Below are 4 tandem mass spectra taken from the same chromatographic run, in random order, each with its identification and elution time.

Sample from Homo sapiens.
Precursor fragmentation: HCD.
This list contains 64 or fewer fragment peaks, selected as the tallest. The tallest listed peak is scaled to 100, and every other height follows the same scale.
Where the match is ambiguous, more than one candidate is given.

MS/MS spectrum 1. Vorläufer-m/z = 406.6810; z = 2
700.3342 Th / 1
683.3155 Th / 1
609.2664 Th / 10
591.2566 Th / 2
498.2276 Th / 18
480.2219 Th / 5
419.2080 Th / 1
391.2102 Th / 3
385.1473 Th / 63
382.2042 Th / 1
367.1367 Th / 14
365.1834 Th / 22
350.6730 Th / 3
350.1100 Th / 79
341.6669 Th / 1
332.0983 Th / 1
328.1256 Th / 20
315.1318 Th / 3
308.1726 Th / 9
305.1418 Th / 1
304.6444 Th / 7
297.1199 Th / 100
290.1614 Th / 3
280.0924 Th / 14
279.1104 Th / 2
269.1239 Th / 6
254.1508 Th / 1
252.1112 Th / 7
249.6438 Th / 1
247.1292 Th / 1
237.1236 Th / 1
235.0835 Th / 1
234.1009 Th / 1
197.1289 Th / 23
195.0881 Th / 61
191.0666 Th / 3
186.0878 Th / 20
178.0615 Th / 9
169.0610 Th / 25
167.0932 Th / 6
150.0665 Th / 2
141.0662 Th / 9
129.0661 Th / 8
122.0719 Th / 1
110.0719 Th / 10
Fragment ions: 110.0719 is imm. H, 167.0932 is int. GH-CO, 169.0610 is b2-H2O, 186.0878 is int. GQ, 191.0666 is y2, 195.0881 is int. GH, 252.1112 is int. GHG, 297.1199 is b3-H2O, 304.6444 is y6-H2O 2+, 308.1726 is int. LGH, 315.1318 is b3, 328.1256 is y3, 367.1367 is y4-H2O, 385.1473 is y4, 480.2219 is y5-H2O, 498.2276 is y5, 609.2664 is y6-NH3, 683.3155 is y7
Best hit: EGQLGHGD (0.99)
Recorded at 23.3 min

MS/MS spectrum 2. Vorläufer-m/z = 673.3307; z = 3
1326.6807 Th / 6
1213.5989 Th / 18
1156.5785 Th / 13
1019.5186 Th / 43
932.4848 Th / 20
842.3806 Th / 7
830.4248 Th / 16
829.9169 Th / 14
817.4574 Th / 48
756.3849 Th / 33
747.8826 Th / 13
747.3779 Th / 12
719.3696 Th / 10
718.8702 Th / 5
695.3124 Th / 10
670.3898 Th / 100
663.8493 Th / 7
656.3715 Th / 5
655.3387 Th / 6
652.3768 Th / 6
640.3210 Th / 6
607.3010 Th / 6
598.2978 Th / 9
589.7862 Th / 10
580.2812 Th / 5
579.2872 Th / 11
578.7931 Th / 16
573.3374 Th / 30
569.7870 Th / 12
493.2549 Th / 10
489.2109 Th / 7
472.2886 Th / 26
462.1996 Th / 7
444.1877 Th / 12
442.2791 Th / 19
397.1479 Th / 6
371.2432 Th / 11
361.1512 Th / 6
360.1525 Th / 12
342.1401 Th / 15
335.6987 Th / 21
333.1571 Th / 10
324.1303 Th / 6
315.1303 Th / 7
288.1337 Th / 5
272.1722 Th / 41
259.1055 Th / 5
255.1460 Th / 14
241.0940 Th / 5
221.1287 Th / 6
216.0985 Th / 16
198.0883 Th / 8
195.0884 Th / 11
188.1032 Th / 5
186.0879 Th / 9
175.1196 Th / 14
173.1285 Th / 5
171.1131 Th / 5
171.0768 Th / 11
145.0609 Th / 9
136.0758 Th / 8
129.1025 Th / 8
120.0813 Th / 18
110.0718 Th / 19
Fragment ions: 110.0718 is imm. H, 120.0813 is imm. F, 145.0609 is b2, 171.1131 is int. LG, 175.1196 is y1, 186.0879 is int. GQ, 188.1032 is int. NT-CO, 195.0884 is int. GH, 198.0883 is int. NT-H2O, 216.0985 is int. NT, 241.0940 is b3-H2O, 255.1460 is y2-NH3, 259.1055 is b3, 272.1722 is y2, 333.1571 is int. FGQ, 335.6987 is y6 2+, 342.1401 is b4-H2O, 360.1525 is b4, 371.2432 is y3, 397.1479 is int. GHSD, 472.2886 is y4, 489.2109 is b5-H2O, 569.7870 is y10-H2O 2+, 573.3374 is y5, 578.7931 is y10 2+, 598.2978 is y11-H2O 2+, 607.3010 is y11 2+, 652.3768 is y6-H2O, 663.8493 is y12 2+, 670.3898 is y6, 718.8702 is y13-H2O 2+, 747.3779 is y14-H2O 2+, 747.8826 is y14-H2O 2+ isotope, 756.3849 is y14 2+, 817.4574 is y7, 829.9169 is y15 2+, 830.4248 is y15 2+ isotope, 932.4848 is y8, 1019.5186 is y9, 1156.5785 is y10, 1213.5989 is y11, 1326.6807 is y12
Best hit: GSNTFGQLGHSDFPTTVPR (0.99)
Recorded at 43.2 min

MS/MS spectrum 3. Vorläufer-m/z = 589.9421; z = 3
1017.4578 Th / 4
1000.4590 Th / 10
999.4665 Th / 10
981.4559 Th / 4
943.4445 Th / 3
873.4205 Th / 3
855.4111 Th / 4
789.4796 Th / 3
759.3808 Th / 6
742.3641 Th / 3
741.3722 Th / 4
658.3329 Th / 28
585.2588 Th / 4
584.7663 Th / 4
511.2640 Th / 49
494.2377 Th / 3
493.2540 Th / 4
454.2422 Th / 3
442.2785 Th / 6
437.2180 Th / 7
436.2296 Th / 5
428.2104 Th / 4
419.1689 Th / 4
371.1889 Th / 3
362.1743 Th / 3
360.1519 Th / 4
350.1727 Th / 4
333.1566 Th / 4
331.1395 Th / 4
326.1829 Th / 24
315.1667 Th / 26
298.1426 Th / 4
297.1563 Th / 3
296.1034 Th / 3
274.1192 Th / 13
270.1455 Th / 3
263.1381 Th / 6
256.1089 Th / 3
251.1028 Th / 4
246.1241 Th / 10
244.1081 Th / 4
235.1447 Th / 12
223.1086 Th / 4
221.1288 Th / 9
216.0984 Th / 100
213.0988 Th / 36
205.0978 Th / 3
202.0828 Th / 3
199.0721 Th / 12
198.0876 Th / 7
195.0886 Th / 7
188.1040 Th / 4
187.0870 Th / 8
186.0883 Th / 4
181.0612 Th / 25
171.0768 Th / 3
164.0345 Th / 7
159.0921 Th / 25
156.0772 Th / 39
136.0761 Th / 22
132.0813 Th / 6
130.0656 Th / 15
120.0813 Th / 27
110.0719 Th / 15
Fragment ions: 110.0719 is imm. H, 120.0813 is imm. F, 136.0761 is imm. Y, 156.0772 is y1, 159.0921 is imm. W, 186.0883 is int. GQ, 188.1040 is a2, 195.0886 is y2-H2O, 198.0876 is b2-H2O, 199.0721 is b2-NH3, 202.0828 is int. SN, 205.0978 is int. FG, 213.0988 is y2, 216.0984 is b2, 223.1086 is int. YS-CO, 235.1447 is int. VY-CO, 244.1081 is int. WG, 246.1241 is int. SW-CO, 251.1028 is int. YS, 256.1089 is int. SW-H2O, 263.1381 is int. VY, 274.1192 is int. SW, 297.1563 is b3-H2O, 298.1426 is b3-NH3, 315.1667 is b3, 326.1829 is y3, 331.1395 is int. SWG, 333.1566 is int. FGQ, 350.1727 is int. VYS, 360.1519 is int. GSNT, 371.1889 is y7-H2O 2+, 428.2104 is y8-H2O 2+, 436.2296 is y4-H2O, 437.2180 is y8 2+, 454.2422 is y4, 494.2377 is y5-NH3, 511.2640 is y5, 658.3329 is y6, 741.3722 is y7-H2O, 759.3808 is y7, 855.4111 is y8-H2O, 873.4205 is y8, 999.4665 is y10-H2O, 1000.4590 is y10-NH3
Best hit: SQVYSWGSNTFGQLGH (0.99)
Recorded at 47.9 min

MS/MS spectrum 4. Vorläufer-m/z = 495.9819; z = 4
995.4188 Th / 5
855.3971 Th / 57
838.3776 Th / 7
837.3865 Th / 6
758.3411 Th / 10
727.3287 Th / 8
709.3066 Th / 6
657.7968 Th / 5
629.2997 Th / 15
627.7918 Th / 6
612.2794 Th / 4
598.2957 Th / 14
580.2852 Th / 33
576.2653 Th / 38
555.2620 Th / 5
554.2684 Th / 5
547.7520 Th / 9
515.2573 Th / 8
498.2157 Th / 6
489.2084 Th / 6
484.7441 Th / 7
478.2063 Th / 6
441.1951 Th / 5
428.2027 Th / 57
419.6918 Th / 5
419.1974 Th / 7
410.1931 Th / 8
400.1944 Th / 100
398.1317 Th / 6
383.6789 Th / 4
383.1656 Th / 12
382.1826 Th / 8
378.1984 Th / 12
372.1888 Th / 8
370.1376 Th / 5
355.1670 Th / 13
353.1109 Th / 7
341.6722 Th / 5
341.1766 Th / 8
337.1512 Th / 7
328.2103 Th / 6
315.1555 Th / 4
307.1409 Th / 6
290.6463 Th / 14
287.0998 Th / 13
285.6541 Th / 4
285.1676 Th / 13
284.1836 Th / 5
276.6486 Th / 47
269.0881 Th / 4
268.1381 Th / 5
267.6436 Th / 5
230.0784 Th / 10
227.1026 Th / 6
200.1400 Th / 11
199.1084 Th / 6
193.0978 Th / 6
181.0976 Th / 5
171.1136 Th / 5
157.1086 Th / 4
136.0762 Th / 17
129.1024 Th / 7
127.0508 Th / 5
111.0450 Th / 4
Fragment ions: 129.1024 is y1-H2O, 171.1136 is int. PT-CO, 181.0976 is int. PT-H2O, 199.1084 is int. PT, 227.1026 is int. PE, 230.0784 is int. DN, 268.1381 is b2-NH3, 285.1676 is b2, 287.0998 is int. GDN, 290.6463 is b5-H2O 2+, 315.1555 is y6 2+, 355.1670 is b6-H2O 2+, 378.1984 is y4, 382.1826 is b3-H2O, 383.1656 is b3-NH3, 383.6789 is b7-H2O 2+, 400.1944 is b3, 419.1974 is y8-H2O 2+, 419.6918 is y8-NH3 2+, 428.2027 is y8 2+, 441.1951 is b8-H2O 2+, 478.2063 is int. PENH, 484.7441 is y9 2+, 498.2157 is b9-H2O 2+, 515.2573 is y5, 580.2852 is b5-H2O, 598.2957 is b5, 627.7918 is y12 2+, 629.2997 is y6, 758.3411 is y7, 837.3865 is y8-H2O, 838.3776 is y8-NH3, 855.3971 is y8, 995.4188 is b9-H2O
Best hit: RQDPTEGDNLPENHSGSK (0.99)
Recorded at 26.0 min